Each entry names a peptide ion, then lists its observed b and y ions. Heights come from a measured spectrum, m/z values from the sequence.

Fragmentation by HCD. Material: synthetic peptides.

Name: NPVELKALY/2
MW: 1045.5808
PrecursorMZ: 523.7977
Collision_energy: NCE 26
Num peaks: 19
182.081 100 y1
212.103 25 b2
295.165 13 y2
311.171 33 b3
366.202 2 y3
376.719 3 b7(2+)
418.250 11 y7(2+)
433.261 16 b8(2+)
440.214 12 b4
466.776 100 y8(2+)
494.297 16 y4
553.298 5 b5
607.381 18 y5
681.393 3 b6
736.424 29 y6
752.430 11 b7
835.492 14 y7
865.514 11 b8
932.545 1 y8

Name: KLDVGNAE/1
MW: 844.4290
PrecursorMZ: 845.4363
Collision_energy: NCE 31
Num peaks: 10
219.098 25 y2
242.186 14 b2
333.140 20 y3
357.213 100 b3
390.162 15 y4
456.282 94 b4
489.230 24 y5
513.303 53 b5
627.346 34 b6
698.383 81 b7

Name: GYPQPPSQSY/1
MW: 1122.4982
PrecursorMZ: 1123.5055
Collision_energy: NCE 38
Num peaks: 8
182.081 5 y1
221.092 1 b2
269.113 4 y2
318.145 3 b3
397.172 3 y3
484.204 2 y4
581.257 25 y5
678.309 100 y6

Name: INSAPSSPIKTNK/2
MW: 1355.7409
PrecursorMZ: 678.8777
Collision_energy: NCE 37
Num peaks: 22
147.113 7 y1
228.134 68 b2
261.156 10 y2
315.166 51 b3
350.721 1 y6(2+)
362.203 22 y3
386.203 4 b4
394.237 3 y7(2+)
437.753 1 y8(2+)
483.256 4 b5
486.280 26 y9(2+)
490.298 34 y4
521.798 4 y10(2+)
603.382 3 y5
622.336 1 y12(2+)
700.435 45 y6
787.467 21 y7
874.499 19 y8
971.552 100 y9
1042.589 10 y10
1129.621 17 y11
1243.664 5 y12

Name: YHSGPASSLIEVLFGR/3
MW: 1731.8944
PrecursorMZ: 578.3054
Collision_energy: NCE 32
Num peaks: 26
175.119 8 y1
232.140 18 y2
246.650 3 y4(2+)
301.130 9 b2
307.140 4 b6(2+)
379.209 53 y3
388.162 4 b3
394.172 4 b8(2+)
417.248 1 y7(2+)
445.183 3 b4
450.714 7 b9(2+)
492.293 57 y4
507.256 4 b10(2+)
571.777 4 b11(2+)
591.361 61 y5
613.273 8 b6
700.305 6 b7
720.404 100 y6
787.337 25 b8
833.488 43 y7
900.421 38 b9
946.572 4 y8
1013.505 8 b10
1033.604 1 y9
1142.548 11 b11
1241.616 3 b12

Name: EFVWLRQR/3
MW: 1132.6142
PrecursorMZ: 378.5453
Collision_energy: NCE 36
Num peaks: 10
175.119 25 y1
230.143 4 y3(2+)
286.685 32 y4(2+)
303.178 15 y2
379.725 100 y5(2+)
429.259 48 y6(2+)
459.279 3 y3
502.793 5 y7(2+)
572.363 6 y4
758.442 3 y5

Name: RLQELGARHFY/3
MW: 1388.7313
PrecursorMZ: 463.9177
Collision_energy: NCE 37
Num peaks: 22
182.081 20 y1
199.629 4 b3(2+)
264.150 2 b4(2+)
270.192 24 b2
329.150 11 y2
375.688 2 y6(2+)
398.251 50 b3
432.230 3 y7(2+)
462.772 100 b8(2+)
466.208 7 y3
527.294 79 b4
531.302 33 b9(2+)
604.836 4 b10(2+)
622.310 5 y4
640.378 4 b5
693.347 7 y5
697.399 7 b6
750.368 58 y6
768.436 13 b7
863.452 8 y7
924.537 11 b8
992.495 2 y8

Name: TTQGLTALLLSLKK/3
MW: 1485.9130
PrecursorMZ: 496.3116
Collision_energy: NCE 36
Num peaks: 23
147.113 26 y1
203.103 32 b2
275.208 48 y2
294.708 3 y5(2+)
351.250 3 y6(2+)
388.183 8 b4
388.292 18 y3
407.792 4 y7(2+)
443.310 4 y8(2+)
475.324 90 y4
493.834 7 y9(2+)
501.267 2 b5
578.887 2 y11(2+)
588.408 100 y5
602.314 2 b6
673.352 7 b7
701.492 77 y6
786.436 2 b8
814.576 46 y7
885.613 35 y8
986.661 33 y9
1099.745 3 y10
1156.766 11 y11

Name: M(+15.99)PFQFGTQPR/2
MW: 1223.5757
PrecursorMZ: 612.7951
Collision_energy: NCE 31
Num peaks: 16
175.119 4 y1
245.095 15 b2
272.172 20 y2
353.188 3 y6(2+)
392.164 16 b3
400.230 6 y3
490.751 2 y8(2+)
501.278 8 y4
520.222 6 b4
539.277 20 y9(2+)
558.299 60 y5
667.291 2 b5
705.368 100 y6
833.426 69 y7
980.495 44 y8
1077.548 20 y9

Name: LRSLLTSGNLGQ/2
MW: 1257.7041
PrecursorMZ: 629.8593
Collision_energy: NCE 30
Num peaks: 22
147.076 83 y1
204.098 100 y2
270.192 5 b2
317.182 20 y3
357.224 3 b3
414.751 2 b8(2+)
431.225 2 y4
470.309 12 b4
471.772 16 b9(2+)
488.246 4 y5
528.314 22 b10(2+)
556.825 7 b11(2+)
575.278 6 y6
583.393 41 b5
676.326 7 y7
684.440 26 b6
771.472 14 b7
789.410 2 y8
828.494 14 b8
942.537 80 b9
1055.621 67 b10
1112.642 54 b11